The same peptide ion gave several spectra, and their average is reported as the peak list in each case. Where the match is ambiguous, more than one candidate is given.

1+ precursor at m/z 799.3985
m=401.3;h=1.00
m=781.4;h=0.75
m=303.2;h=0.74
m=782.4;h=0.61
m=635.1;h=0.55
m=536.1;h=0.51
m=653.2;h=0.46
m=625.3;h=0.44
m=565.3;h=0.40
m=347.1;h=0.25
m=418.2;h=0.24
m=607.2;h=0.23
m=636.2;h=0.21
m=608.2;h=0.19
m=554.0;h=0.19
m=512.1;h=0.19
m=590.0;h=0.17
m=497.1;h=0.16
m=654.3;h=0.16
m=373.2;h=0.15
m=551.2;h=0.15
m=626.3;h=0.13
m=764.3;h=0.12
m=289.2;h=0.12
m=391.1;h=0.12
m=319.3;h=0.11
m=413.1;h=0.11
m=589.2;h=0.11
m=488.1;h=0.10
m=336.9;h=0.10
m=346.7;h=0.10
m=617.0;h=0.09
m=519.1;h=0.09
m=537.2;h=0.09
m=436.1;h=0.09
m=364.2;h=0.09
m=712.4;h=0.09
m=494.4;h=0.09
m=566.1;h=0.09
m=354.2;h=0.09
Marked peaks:
  401.3 y4-NH3
  781.4 precursor-H2O
  303.2 y3
  635.1 b6-H2O
  536.1 b5-H2O
  653.2 b6
  625.3 a6
  565.3 y5
  418.2 y4
  636.2 b6-H2O iso1
  497.1 b4
  654.3 b6 iso1
  537.2 b5-H2O iso1
  712.4 y6
  354.2 a3
Putative IDs: {"SFFDGVK": "99%"}
PTMs: none
Formula: C38H54N8O11
Source protein: Chaperone protein DnaJ (dnaJ, P08622)

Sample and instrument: Origin (species): Escherichia coli. Tandem mass spectra were obtained by CID. Fragments were measured at unit resolution, so match them within 0.5 m/z.